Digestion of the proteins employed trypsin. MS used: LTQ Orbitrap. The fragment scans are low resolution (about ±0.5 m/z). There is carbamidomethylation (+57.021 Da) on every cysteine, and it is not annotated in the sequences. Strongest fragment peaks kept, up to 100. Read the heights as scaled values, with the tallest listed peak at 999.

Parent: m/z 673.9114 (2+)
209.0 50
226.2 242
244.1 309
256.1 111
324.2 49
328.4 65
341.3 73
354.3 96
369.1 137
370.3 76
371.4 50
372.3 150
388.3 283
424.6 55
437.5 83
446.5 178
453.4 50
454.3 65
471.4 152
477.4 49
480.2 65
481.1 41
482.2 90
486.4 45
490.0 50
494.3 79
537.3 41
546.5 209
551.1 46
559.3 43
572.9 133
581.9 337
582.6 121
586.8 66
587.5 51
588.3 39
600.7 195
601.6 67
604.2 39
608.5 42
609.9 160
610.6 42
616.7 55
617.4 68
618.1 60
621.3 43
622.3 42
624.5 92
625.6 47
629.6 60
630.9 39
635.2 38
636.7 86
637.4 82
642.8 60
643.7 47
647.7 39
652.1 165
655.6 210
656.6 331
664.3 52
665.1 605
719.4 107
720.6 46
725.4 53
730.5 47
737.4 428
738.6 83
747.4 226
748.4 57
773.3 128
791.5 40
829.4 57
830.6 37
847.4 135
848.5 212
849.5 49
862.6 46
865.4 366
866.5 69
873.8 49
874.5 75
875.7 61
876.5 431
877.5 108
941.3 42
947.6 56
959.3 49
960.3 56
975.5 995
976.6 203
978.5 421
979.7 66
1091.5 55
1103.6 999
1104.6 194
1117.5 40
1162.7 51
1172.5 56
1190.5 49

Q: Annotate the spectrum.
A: y_2-H2O (226.2), y_2 (244.1), b_3 (256.1), a_4 (341.3), y_3-H2O (354.3), b_4 or y_6(2+) (369.1), y_3 (372.3), y_4 (471.4), b_5 (482.2), y_9(2+) (546.5), y_10-H2O(2+) (572.9), y_10(2+) (581.9), p-H2O(2+) (665.1), a_7 or y_6-H2O (719.4), y_6 (737.4), b_7 (747.4), b_7 M+1 (748.4), y_7-H2O (847.4), a_8 or y_7-NH3 (848.5), y_7 (865.4), y_7 M+1 (866.5), b_8 (876.5), b_8 M+1 (877.5), a_9 (947.6), b_9 (975.5), b_9 M+1 (976.6), y_8 (978.5), y_9 (1091.5), b_10 (1103.6), b_10 M+1 (1104.6), y_10 (1162.7)

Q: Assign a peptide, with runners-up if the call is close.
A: {"LAALLQHEVKPK": "99%"}

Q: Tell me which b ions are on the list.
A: b3, b5, b7, b8, b9 and b10.

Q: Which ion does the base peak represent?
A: The peak at m/z 1103.6 is the ion b_10, which here means the first 10 residues (LAALLQHEVK), charge 1+.

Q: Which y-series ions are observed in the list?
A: y2, y3, y4, y6, y7, y8, y9 and y10.

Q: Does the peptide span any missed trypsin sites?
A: No site was missed.